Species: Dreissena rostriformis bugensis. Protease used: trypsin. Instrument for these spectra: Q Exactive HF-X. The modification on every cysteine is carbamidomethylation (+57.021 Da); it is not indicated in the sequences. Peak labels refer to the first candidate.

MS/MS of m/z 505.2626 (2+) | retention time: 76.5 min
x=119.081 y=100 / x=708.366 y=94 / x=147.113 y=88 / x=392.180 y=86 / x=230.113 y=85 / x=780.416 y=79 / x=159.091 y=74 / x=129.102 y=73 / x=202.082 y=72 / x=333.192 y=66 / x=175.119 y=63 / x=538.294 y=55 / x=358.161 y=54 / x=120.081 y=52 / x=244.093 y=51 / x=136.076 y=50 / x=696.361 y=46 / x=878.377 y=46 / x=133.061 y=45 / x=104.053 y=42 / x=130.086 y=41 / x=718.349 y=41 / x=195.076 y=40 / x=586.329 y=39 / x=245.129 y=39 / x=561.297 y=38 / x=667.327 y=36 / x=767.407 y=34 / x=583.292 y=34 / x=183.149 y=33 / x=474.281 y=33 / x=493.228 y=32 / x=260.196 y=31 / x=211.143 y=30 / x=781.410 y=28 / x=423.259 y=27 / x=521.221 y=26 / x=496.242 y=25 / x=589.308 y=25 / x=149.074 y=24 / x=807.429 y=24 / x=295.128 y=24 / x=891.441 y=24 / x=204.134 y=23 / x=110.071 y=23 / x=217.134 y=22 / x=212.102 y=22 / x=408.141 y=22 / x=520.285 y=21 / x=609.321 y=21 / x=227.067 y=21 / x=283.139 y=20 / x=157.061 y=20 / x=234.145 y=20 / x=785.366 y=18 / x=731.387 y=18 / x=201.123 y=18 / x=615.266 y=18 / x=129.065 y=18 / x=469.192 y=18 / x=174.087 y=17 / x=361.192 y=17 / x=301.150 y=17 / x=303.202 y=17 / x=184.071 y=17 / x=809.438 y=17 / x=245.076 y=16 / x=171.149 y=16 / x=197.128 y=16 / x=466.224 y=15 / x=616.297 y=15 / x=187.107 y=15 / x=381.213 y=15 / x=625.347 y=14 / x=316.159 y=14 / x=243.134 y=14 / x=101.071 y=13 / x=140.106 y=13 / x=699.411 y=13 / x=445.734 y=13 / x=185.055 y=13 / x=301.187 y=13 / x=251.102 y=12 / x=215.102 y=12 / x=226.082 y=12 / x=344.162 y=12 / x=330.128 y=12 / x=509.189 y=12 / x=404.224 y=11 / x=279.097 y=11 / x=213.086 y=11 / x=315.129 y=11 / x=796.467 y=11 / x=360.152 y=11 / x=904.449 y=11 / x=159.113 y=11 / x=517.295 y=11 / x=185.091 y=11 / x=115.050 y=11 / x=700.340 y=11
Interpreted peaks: [(147.113, "y1"), (260.196, "y2"), (423.259, "y3"), (538.294, "y4"), (667.327, "y5"), (780.416, "y6"), (230.113, "b2"), (129.102, "y1-H2O"), (130.086, "y1-NH3"), (891.441, "y7-NH3"), (445.734, "y7-H2O++"), (212.102, "b2-H2O"), (213.086, "b2-NH3"), (101.071, "Q immonium"), (136.076, "Y immonium")]
Interpretation: TQLEDYIK [very high]
Mods: none | Elemental formula: C45H72N10O16 | Monoisotopic mass: 1008.5128 Da | Mass error: -2.1 ppm | Cleavages seen: 6 of 7 | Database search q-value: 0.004